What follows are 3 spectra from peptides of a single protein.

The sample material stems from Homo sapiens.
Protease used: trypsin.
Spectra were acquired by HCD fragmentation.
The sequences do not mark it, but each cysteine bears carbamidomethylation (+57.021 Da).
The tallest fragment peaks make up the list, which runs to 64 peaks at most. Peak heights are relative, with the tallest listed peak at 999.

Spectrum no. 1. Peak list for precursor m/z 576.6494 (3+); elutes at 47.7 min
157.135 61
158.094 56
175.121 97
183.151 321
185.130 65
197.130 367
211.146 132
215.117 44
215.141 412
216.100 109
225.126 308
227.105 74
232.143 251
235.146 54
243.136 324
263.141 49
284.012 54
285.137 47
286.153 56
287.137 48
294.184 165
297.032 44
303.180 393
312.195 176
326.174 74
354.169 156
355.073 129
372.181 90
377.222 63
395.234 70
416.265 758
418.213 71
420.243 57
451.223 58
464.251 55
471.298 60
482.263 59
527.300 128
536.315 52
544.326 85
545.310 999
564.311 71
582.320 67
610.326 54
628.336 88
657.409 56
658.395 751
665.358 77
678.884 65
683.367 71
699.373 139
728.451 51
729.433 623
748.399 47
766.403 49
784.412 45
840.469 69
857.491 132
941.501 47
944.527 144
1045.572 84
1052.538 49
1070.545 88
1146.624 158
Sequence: ELEPITTSQALQ(+0.98)IAGR [0.99]
Peak labels: y5 = 545.310 | y4 = 416.265 | y6 = 658.395 | y7 = 729.433 | a2 = 215.141 | y3 = 303.180 | b2 = 243.136 | int. PI-CO = 183.151 | b2-H2O = 225.126 | y2 = 232.143 | int. PIT = 312.195 | int. PIT-H2O = 294.184 | y11 = 1146.624 | b3-H2O = 354.169 | y9 = 944.527 | y8 = 857.491 | int. PI = 211.146 | int. SQ = 216.100 | y1 = 175.121 | b3 = 372.181 | b10 = 1070.545 | int. PITTSQ = 628.336 | y10 = 1045.572 | b6-H2O = 665.358 | int. EP = 227.105 | b6 = 683.367 | b5-H2O = 564.311 | y8-NH3 = 840.469 | b5 = 582.320 | y13++ = 678.884 | int. AL = 185.130 | int. AL-CO = 157.135 | b4-H2O = 451.223 | y1-NH3 = 158.094 | y3-NH3 = 286.153 | y9-NH3++ = 464.251 | b7-H2O = 766.403 | b10-H2O = 1052.538 | int. SQA = 287.137 | b7 = 784.412 | y2-NH3 = 215.117

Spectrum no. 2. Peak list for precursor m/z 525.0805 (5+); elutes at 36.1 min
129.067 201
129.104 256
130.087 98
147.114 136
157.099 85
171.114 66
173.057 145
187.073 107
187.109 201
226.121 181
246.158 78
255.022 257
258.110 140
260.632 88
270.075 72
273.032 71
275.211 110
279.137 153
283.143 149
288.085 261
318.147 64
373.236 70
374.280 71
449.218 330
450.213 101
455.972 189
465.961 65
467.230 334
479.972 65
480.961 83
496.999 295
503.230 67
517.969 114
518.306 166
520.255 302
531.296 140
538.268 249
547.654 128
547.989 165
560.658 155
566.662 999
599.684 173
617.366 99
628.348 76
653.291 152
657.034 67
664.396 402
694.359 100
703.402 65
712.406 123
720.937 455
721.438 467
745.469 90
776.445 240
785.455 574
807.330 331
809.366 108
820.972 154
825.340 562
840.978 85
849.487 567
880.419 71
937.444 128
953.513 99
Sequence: PQGPSADGDVGAELTRPLDKNEVKK [0.99]
Peak labels: y15+++ = 566.662 | y13++ = 785.455 | y15++ = 849.487 | b9 = 825.340 | y12++ iso1 = 721.438 | y12++ = 720.937 | y11++ = 664.396 | b5 = 467.230 | b9-H2O = 807.330 | b5-H2O = 449.218 | b6-H2O = 520.255 | int. DGD = 288.085 | y1-H2O = 129.104 | b6 = 538.268 | int. GA = 129.067 | b2 = 226.121 | y16+++ = 599.684 | y14+++ iso1 = 547.989 | y14++ = 820.972 | b7 = 653.291 | b3 = 283.143 | int. DG = 173.057 | int. GAE = 258.110 | y1 = 147.114 | y14+++ = 547.654 | y2 = 275.211 | int. AD = 187.073 | y5 = 617.366 | y1-NH3 = 130.087 | y6 = 745.469 | int. VG = 157.099 | y15-NH3++ = 840.978 | y12+++ = 480.961 | y3 = 374.280 | y6++ = 373.236 | y18+++ = 657.034

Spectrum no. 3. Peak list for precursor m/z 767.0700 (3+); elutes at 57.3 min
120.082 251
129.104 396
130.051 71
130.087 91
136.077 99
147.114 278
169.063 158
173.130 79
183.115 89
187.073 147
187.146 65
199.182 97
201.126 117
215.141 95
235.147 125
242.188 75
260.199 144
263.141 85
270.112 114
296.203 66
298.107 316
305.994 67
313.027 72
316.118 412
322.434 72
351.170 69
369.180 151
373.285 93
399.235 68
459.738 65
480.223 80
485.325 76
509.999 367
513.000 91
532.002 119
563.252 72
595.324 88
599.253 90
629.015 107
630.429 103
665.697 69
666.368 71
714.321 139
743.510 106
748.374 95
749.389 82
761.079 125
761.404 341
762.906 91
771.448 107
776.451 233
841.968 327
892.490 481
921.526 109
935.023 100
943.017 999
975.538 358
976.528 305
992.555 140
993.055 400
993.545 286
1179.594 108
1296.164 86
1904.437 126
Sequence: EGEVTTMNHEDLSLLKEILK [0.99]
Peak labels: y16++ = 943.017 | y15++ = 892.490 | b3 = 316.118 | y1-H2O = 129.104 | prec-NH3+++ = 761.404 | y14++ = 841.968 | b3-H2O = 298.107 | y1 = 147.114 | y13++ = 776.451 | b2-H2O = 169.063 | b2 = 187.073 | y2 = 260.199 | y17++ = 992.555 | prec-H2O+++ = 761.079 | int. VT = 201.126 | y6 = 743.510 | y5 = 630.429 | y3 = 373.285 | y1-NH3 = 130.087 | int. VT-H2O = 183.115 | int. VT-CO = 173.130 | y2-H2O = 242.188 | y3++ = 187.146

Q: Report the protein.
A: ATP-dependent RNA helicase SUPV3L1, mitochondrial (SUPV3L1, Q8IYB8).

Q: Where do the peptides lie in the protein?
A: PQGPSADGDVGAELTRPLDKNEVKK (71-95), ELEPITTSQALQIAGR (455-470), EGEVTTMNHEDLSLLKEILK (480-499).

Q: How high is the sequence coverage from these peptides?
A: Coverage 8% (61/786 residues).